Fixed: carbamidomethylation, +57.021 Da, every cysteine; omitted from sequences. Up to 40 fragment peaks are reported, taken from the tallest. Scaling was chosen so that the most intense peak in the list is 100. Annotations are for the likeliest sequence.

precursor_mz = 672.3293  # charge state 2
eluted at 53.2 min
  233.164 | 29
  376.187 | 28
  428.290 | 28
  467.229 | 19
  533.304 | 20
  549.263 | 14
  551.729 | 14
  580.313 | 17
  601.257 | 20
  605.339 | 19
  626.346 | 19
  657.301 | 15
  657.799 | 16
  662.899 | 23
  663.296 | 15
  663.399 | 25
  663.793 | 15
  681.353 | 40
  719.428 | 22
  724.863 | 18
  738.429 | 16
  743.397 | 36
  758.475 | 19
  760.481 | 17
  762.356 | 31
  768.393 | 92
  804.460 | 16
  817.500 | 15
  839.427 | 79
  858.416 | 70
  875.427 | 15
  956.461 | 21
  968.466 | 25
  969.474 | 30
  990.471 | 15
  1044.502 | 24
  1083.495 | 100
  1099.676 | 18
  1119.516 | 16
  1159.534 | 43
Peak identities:
467.229  y3 +YER
580.313  y4 +L
681.353  y5 +T
768.393  y6 +S
839.427  y7 +A
968.466  y8 +E
1083.495  y9 +D
376.187  b3 +FLD
663.296  b6 +EAS
233.164  a2
Top candidate: FLDEASTLYER
How sure: high
Modifications: none | Matched intensity: 40% | Bond coverage: 7 of 10 | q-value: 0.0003 | Neutral mass: 1342.644 Da | Stretches of unproven order: F1-L2, Y9-R11

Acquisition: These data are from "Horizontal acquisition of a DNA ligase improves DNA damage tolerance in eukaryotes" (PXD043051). Species sampled: Adineta vaga. Conditions of this sample: material: whole animal soluble protein extract. Proteolysis: trypsin. MS used: timsTOF Pro.